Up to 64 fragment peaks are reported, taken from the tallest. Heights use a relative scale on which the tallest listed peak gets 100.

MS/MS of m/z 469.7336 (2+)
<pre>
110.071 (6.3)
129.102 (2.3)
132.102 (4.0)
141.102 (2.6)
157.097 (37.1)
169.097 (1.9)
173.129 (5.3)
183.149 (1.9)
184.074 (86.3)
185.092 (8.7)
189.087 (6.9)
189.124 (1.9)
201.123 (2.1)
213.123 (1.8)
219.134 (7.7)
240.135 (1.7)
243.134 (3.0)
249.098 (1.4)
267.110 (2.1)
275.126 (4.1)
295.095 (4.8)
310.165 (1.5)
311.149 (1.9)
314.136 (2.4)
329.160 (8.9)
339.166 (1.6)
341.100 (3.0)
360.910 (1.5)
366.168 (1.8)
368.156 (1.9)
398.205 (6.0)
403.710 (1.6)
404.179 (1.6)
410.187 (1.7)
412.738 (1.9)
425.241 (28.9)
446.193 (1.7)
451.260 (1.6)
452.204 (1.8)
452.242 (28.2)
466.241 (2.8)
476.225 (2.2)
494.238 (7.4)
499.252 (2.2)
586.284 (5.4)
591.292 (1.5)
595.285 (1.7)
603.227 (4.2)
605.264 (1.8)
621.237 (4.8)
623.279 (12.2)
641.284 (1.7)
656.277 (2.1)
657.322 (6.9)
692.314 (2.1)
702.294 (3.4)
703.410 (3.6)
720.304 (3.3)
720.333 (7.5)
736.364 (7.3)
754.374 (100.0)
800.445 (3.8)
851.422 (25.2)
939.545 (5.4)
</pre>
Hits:
* SPPASTHEL, probability 0.99
Modifications: none
Precursor mass error: +2.3 ppm
Intensity explained: 49%
Backbone bonds with an ion: 7 of 8
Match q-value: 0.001
Source protein: Poly(rC)-binding protein 3 (PCBP3, P57721)
Position in protein: 290-298
Taxon: Homo sapiens
Annotated peaks:
110.071 → H immonium
132.102 → y1
141.102 → internal PA-CO
157.097 → a2
169.097 → internal PA
185.092 → b2
189.087 → internal ST
243.134 → y2-H2O
249.098 → internal HE-H2O
267.110 → internal HE
368.156 → internal THE
398.205 → y3
494.238 → internal PASTH
499.252 → y4
586.284 → y5
591.292 → internal PPASTH
623.279 → internal PASTHE
657.322 → y6
736.364 → y7-H2O
754.374 → y7
851.422 → y8

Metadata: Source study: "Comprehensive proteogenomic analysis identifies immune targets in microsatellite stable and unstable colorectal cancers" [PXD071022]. The sample was prepared from Homo sapiens. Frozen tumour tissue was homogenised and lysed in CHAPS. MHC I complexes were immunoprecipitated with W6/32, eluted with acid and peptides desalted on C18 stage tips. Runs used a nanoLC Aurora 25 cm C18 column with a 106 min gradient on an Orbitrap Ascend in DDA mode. Recorded for this sample: material: primary tumor tissue (colon); clinical group: colorectal adenocarcinoma; extract: HLA class I peptides (W6/32 immunoprecipitation). No protease digestion was performed before the peptides were measured. Which instrument? Orbitrap Ascend.